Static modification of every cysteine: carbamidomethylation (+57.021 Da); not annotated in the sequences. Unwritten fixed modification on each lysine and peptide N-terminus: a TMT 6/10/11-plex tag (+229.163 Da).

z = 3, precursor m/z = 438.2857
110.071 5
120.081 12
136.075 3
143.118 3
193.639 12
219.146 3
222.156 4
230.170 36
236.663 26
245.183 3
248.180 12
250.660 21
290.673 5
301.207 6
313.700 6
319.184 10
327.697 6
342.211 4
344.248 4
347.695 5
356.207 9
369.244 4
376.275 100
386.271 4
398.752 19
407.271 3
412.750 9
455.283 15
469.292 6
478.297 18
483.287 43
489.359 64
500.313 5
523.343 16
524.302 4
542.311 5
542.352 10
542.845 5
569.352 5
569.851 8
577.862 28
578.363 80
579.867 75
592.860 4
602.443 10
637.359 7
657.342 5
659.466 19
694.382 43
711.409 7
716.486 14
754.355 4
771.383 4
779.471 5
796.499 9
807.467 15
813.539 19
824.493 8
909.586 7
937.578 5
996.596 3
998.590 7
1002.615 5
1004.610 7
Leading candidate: RNPGGLLK (firm)
Mods: only the fixed ones | Monoisotopic mass: 1311.8392 Da | Precursor error: -3.0 ppm | Intensity explained: 54% | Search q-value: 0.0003 | Organism: Chaetomium thermophilum | Neutral mass: 1311.835 Da | Residues whose order the peaks leave open: none
Ions assigned: 376.275 (y1), 489.359 (y2), 245.183 (y2^2+), 602.443 (y3), 659.466 (y4), 716.486 (y5), 813.539 (y6), 407.271 (y6^2+), 386.271 (b1), 193.639 (b1^2+), 500.313 (b2), 250.660 (b2^2+), 327.697 (b4^2+), 711.409 (b5), 356.207 (b5^2+), 824.493 (b6), 412.750 (b6^2+), 937.578 (b7), 469.292 (b7^2+), 483.287 (b2-NH3), 290.673 (b3-NH3^2+), 637.359 (b4-NH3), 319.184 (b4-NH3^2+), 694.382 (b5-NH3), 347.695 (b5-NH3^2+), 807.467 (b6-NH3), 796.499 (a6), 909.586 (a7), 230.170 (intact tag)

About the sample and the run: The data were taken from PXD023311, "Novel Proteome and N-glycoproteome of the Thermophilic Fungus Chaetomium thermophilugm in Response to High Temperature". Sample: Thermochaetoides thermophila. Enzyme used for proteolysis: trypsin. Mass spectrometer Q Exactive Plus, fragmentation HCD.